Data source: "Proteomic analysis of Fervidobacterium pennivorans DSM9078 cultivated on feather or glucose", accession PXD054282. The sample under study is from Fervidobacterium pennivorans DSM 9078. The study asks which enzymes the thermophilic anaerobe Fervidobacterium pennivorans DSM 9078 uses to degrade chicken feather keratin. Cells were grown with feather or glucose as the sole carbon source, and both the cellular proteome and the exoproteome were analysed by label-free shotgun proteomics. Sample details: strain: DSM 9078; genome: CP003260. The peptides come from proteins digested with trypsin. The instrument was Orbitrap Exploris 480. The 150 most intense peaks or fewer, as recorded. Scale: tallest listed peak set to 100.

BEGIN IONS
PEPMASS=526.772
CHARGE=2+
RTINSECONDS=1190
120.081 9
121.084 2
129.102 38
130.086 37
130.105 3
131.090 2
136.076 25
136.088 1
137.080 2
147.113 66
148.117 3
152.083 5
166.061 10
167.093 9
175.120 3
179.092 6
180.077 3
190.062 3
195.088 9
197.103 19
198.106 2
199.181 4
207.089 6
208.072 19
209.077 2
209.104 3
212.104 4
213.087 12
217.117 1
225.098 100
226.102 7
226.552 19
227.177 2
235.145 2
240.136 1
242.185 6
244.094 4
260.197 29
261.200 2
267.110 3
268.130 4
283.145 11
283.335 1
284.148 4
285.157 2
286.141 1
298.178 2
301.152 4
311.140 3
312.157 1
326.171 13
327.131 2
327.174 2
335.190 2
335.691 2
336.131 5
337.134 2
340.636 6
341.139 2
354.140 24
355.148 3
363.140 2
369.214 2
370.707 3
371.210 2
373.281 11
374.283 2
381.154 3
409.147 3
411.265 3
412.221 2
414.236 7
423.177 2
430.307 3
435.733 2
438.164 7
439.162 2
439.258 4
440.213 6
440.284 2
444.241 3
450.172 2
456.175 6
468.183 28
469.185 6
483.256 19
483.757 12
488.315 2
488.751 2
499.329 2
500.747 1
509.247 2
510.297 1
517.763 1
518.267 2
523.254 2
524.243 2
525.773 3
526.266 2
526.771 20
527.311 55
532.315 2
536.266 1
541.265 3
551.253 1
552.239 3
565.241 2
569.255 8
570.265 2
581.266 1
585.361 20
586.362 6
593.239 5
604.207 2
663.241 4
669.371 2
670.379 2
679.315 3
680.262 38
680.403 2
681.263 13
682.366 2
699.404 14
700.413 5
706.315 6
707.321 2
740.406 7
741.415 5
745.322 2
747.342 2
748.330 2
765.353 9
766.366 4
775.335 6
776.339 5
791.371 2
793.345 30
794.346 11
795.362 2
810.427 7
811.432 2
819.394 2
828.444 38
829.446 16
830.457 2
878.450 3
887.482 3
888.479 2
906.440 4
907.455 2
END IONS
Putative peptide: SHENPDIIK [99%]
Modifications: none
Chemical formula: C45H73N13O16
Calculated monoisotopic mass: 1051.5298 Da
Bonds covered: 8 of 8
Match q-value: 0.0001
Source protein: Hydrogenase, Fe-only (Ferpe_0292, H9UA90)
Location: 538-546
Species: Fervidobacterium pennivorans
Neutral mass: 1051.529 Da
Residues whose order the peaks leave open: none
Explained peaks:
- b(2), 225.098
- y(1), 147.113
- y(7), 828.444
- b(6), 680.262
- y(1)-H2O, 129.102
- y(1)-NH3, 130.086
- b(7), 793.345
- y(2), 260.197
- b(4), 468.183
- b(3), 354.140
- p²⁺, 526.771
- y(5), 585.361
- y(8)²⁺, 483.256
- a(2), 197.103
- y(7)+i, 829.446
- y(6), 699.404
- b(6)+i, 681.263
- int(PDI), 326.171
- int(PD), 213.087
- y(8)²⁺+i, 483.757
- y(3), 373.281
- b(7)+i, 794.346
- a(7), 765.353
- y(7)-H2O, 810.427
- b(2)+i, 226.102
- int(NPDI), 440.213
- int(ENPD), 456.175
- b(7)-H2O, 775.335
- b(2)-H2O, 207.089
- y(5)+i, 586.362
- b(4)+i, 469.185
- y(2)-H2O, 242.185
- b(6)²⁺, 340.636
- b(7)-H2O+i, 776.339
- b(3)-H2O, 336.131
- y(6)+i, 700.413
- int(EN), 244.094
- b(6)-NH3, 663.241
- int(NP), 212.104
- int(II-CO), 199.181
- int(PDII), 439.258
- int(HEN), 381.154
- int(HE), 267.110
- y(1)+i, 148.117
- y(1)-H2O+i, 130.105
- int(II), 227.177
- b(4)-H2O, 450.172
- y(3)+i, 374.283
- b(6)²⁺+i, 341.139
- y(2)+i, 261.200
- int(HEN-H2O), 363.140
- b(5), 565.241
- y(1)-NH3+i, 131.090
- int(NPD), 327.131
- y(7)-H2O+i, 811.432
- b(3)-H2O+i, 337.134
- a(2)+i, 198.106
- int(PDI)+i, 327.174
- p-H2O²⁺, 517.763